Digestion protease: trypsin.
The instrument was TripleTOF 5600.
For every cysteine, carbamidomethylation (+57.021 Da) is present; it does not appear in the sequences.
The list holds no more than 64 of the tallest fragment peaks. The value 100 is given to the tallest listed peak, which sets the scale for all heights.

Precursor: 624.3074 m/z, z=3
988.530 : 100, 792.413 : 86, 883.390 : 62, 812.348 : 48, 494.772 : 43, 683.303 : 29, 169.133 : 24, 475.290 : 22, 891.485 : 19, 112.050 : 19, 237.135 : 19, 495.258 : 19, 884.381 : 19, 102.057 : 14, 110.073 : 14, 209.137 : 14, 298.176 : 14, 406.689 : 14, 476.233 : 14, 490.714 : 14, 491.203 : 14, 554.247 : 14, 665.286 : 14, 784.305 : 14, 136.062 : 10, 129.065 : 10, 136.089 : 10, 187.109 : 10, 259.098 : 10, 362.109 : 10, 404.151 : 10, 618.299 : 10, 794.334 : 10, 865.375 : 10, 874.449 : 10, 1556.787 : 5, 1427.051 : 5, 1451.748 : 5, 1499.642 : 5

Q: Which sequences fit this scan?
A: HVTSEEEAPVTSETNLK - almost certain, 99%

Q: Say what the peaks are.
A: y(4) = 475.290, y(7) = 792.413, y(8) = 891.485, y(9) = 988.530, y(9)++ = 494.772, b(2) = 237.135, b(6) = 683.303, b(7) = 812.348, b(8) = 883.390, b(9)++ = 490.714, y(8)-NH3 = 874.449, b(6)-H2O = 665.286, b(7)-H2O = 794.334, b(8)-H2O = 865.375, a(2) = 209.137, precursor-H2O+++ = 618.299, int. EE = 259.098, int. PVT = 298.176, E immonium = 102.057, H immonium = 110.073, b(8) 13C = 884.381

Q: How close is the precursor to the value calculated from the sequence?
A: Against the calculated m/z of 624.3058, the error is +2.5 ppm.

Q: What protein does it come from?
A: Patellin-5 (PATL5, Q9M0R2), residues 30 to 46; it is shared, with other genes numbering 2.

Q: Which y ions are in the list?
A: y4, y7, y8 and y9.